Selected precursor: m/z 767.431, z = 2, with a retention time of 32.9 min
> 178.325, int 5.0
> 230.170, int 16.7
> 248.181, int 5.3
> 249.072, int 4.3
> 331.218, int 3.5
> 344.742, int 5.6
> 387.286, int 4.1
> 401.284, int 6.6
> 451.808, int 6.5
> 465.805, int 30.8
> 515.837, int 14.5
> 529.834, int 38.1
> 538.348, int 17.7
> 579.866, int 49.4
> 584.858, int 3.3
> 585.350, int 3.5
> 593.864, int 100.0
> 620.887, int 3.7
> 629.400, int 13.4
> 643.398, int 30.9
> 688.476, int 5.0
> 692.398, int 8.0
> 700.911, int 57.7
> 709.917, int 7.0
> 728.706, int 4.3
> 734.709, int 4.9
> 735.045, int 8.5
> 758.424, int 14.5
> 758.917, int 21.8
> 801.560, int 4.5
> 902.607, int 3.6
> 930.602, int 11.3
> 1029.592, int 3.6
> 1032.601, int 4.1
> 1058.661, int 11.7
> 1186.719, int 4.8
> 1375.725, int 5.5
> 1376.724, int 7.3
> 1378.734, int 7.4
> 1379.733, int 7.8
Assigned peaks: 249.07: y2 +DD | 331.22: b1 +[+229.1629]-T | 688.48: b2 +K[+229.1629] | 801.56: b3 +L | 930.60: b4 +E | 465.81: b4²⁺ | 1058.66: b5 +Q | 529.83: b5²⁺ | 1186.72: b6 +Q | 593.86: b6²⁺ | 643.40: b7²⁺ +V | 700.91: b8²⁺ +D | 584.86: b6-H2O²⁺ | 585.35: b6-NH3²⁺ | 692.40: b8-NH3²⁺ | 902.61: a4 | 758.42: precursor-H2O²⁺ | 758.92: precursor-NH3²⁺ | 230.17: whole tag
Sequence: [+229.1629]-TK[+229.1629]LEQQVDD
Confidence in the match: 99%
Modifications: a TMT 6/10/11-plex tag on the N-terminus and a TMT 6/10/11-plex tag on K2; Chemical formula: C60[13C]8H114N14[15N]2O23; Calculated mass: 1532.8452 Da; Bond coverage: 8 of 8; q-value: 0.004; Stretches of unproven order: none

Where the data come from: The material is from Mus musculus. Sample details: strain: C57BL/6J; material: quadriceps muscle; extract: TiO2 phosphopeptide enrichment (acetyl-lysine flow-through); sex: male; mixed groups: young, aged, aged + Corylin, pooled reference. The sample was digested using trypsin. MS instrument: Orbitrap Fusion Lumos.